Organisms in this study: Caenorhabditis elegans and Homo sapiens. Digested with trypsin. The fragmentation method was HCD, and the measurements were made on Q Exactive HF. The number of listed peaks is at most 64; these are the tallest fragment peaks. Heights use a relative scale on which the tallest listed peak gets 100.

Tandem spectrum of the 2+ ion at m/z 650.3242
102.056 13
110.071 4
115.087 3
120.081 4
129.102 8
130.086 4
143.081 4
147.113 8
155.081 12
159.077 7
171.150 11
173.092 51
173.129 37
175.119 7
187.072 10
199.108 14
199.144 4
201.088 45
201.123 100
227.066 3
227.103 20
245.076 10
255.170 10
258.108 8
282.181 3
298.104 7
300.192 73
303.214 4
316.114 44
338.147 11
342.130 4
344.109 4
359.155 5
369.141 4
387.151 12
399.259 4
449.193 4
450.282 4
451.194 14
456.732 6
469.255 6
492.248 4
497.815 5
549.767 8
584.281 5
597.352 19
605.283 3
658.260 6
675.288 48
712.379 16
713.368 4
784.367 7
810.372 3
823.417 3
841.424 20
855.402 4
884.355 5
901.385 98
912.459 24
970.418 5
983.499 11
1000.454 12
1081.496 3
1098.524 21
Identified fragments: E immonium 102.056 | int(VV-28) 171.150 | a2 173.129 | y1 175.119 | int(PE-28) 199.108 | int(VV) 199.144 | b2 201.123 | int(PE) 227.103 | b3-18 282.181 | b3 300.192 | y5^2+ 338.147 | b4 399.259 | y3 449.193 | y7^2+ 451.194 | y5-17 658.260 | y5 675.288 | y7-17 884.355 | y7 901.385 | y8 1000.454
Likeliest peptide: SIVVPEPEC[Carbamidomethyl]NR
Chance of being right: 99%
Chemical formula: C54H90N16O19S; Monoisotopic mass: 1298.6289 Da; Source protein: Protein F37C4.5 (F37C4.5, O44400); Organism: Caenorhabditis elegans; Precursor neutral mass: 1298.634 Da